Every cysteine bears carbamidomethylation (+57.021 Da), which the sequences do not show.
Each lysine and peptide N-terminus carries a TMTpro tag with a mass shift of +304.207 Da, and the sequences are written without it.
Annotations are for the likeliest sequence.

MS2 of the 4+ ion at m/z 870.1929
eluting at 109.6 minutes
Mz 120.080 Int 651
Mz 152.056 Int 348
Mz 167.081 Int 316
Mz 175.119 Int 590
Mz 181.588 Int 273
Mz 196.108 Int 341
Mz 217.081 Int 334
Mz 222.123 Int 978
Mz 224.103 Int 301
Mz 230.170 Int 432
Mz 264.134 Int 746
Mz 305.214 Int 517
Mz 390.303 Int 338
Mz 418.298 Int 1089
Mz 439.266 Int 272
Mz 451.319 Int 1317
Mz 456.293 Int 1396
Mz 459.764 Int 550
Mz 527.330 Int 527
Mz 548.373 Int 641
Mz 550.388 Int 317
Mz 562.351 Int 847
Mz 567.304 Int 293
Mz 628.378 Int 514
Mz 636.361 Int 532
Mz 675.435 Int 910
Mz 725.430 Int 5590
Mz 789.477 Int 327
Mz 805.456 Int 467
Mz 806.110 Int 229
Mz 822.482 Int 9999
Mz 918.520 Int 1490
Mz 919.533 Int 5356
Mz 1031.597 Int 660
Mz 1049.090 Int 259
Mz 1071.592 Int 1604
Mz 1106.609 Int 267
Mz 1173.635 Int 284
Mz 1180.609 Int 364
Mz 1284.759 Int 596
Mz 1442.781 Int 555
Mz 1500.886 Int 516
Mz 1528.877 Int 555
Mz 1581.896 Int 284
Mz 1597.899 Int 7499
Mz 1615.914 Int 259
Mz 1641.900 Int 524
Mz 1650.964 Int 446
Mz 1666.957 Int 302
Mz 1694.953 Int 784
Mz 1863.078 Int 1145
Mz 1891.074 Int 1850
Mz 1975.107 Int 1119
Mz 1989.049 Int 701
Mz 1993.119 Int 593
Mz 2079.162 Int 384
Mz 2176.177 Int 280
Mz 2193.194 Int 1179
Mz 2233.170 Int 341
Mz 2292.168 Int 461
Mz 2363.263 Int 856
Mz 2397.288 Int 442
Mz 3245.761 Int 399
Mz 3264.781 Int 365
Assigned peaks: 175.12 is y1 +R | 456.29 is y4 +PLA | 527.33 is y5 +A | 628.38 is y6 +T | 725.43 is y7 +P | 822.48 is y8 +P | 919.53 is y9 +P | 418.30 is b1 +L | 562.35 is b3 +SG | 675.44 is b4 +I | 789.48 is b5 +N | 918.52 is b6 +E | 1031.60 is b7 +I | 1284.76 is b9 +PR | 1528.88 is b11 +PF | 1989.05 is b15 | 439.27 is y4-NH3 | 805.46 is y8-NH3 | 1597.90 is b12-H3PO4 | 1694.95 is b13-H3PO4 | 1891.07 is b15-H3PO4 | 2079.16 is b17-H3PO4 | 2193.19 is b18-H3PO4 | 390.30 is a1 | 1500.89 is a11 | 120.08 is immonium F | 305.21 is cleaved tag
Best candidate: LSGINEIPRPFS[+79.9663]PPVTSNTS[+79.9663]PPPTAPLAR
Estimated probability: 65%
Next best: LSGINEIPRPFSPPVTS[+79.9663]NTS[+79.9663]PPPTAPLAR (10%); LSGINEIPRPFSPPVTSNT[+79.9663]S[+79.9663]PPPTAPLAR (5%); LSGINEIPRPFSPPVT[+79.9663]SNTS[+79.9663]PPPTAPLAR (5%)
The doubt is over which residue is modified.
From protein: F-BAR domain only protein 2 (Fcho2, Q3UQN2)

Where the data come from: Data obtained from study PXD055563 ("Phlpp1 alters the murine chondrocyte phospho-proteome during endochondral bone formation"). Sampled organism(s): Mus musculus. Recorded for this sample: material: chondrocytes; extract: phosphopeptide enriched (Fe-NTA); fraction: 03. The protein sample was treated with trypsin for digestion. The mass spectrometer was Orbitrap Fusion Lumos.